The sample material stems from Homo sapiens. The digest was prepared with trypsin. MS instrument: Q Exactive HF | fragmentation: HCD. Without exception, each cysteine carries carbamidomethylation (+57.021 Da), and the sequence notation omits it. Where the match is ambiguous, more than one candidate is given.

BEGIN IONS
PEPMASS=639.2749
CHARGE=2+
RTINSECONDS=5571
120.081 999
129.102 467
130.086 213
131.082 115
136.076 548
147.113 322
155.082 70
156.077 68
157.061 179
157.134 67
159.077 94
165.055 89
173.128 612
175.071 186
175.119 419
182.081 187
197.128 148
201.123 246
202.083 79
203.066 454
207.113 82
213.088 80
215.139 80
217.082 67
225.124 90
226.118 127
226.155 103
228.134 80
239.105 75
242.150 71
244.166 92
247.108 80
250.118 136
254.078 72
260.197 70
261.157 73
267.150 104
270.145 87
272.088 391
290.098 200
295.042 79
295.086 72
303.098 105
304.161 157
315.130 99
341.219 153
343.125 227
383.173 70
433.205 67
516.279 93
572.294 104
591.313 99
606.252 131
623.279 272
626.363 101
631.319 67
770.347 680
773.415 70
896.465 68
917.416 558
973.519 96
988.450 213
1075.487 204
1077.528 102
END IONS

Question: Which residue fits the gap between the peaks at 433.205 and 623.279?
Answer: The residue mass of tryptophan (W) with oxidation to kynurenine is 190.074, which matches the gap of 190.074.

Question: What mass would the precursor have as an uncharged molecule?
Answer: By the relation M = (m/z − 1.00728) × 2, M is 1276.535 Da.

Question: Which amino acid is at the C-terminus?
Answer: R = arginine.

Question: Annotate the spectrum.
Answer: 175.12 = y1; 304.16 = y2; 433.21 = y3; 623.28 = y4; 770.35 = y5; 917.42 = y6; 988.45 = y7; 1075.49 = y8; 203.07 = b2; 290.10 = b3; 606.25 = y4-NH3; 272.09 = b3-H2O; 343.13 = b4-H2O; 175.07 = a2; 131.08 = int SA-CO; 159.08 = int SA; 120.08 = imm. F

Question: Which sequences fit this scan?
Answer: SDSAFFW(kyn)EER, 90%

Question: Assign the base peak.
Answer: Assignment for m/z 120.081: imm. F, i.e. the immonium ion of phenylalanine.

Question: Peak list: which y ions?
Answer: y1, y2, y3, y4, y5, y6, y7 and y8.